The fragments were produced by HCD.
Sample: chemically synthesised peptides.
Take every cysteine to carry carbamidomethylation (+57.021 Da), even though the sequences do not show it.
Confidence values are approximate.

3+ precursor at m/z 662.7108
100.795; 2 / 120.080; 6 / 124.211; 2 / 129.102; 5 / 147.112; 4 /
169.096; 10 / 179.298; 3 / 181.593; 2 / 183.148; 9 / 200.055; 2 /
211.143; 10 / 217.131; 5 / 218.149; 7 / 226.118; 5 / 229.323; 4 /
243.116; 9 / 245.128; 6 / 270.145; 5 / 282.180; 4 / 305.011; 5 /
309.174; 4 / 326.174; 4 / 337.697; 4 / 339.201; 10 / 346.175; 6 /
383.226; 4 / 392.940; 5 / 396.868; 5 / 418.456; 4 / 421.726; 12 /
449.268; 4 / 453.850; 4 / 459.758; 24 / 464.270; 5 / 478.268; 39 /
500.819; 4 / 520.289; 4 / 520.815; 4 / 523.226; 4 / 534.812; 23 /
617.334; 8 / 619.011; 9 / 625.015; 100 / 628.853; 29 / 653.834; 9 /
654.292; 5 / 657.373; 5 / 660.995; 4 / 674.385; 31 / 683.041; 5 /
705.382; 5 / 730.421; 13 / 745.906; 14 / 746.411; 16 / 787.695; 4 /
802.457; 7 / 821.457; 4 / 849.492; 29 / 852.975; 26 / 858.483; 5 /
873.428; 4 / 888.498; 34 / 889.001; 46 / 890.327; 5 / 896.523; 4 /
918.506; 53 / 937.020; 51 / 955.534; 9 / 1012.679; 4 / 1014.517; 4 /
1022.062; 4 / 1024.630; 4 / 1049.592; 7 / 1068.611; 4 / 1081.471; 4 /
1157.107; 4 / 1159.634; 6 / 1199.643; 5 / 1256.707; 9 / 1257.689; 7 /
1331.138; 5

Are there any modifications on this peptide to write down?
Negative.

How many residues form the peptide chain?
19 residues.

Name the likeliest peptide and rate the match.
IPATLPHPGALPFPPYVAK
Probability: 99%

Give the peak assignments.
120.080 -> F immonium, 129.102 -> y1-H2O, 147.112 -> y1, 169.096 -> int(PA), 183.148 -> a2, 211.143 -> b2, 217.131 -> int(PF-CO), 218.149 -> y2, 226.118 -> int(PGA), 245.128 -> int(PF), 270.145 -> int(PAT), 282.180 -> b3, 337.697 -> y6++, 339.201 -> int(PGAL), 383.226 -> b4, 459.758 -> y8++, 478.268 -> b10++, 534.812 -> b11++, 617.334 -> int(PATLPH), 625.015 -> y18+++, 628.853 -> y12++, 674.385 -> y6, 730.421 -> b7, 745.906 -> y14++, 746.411 -> y14++ isotope, 802.457 -> y15++, 821.457 -> y7, 852.975 -> y16++, 888.498 -> y17++, 889.001 -> y17++ isotope, 918.506 -> y8, 937.020 -> y18++, 955.534 -> b10, 1068.611 -> b11, 1159.634 -> y11, 1256.707 -> y12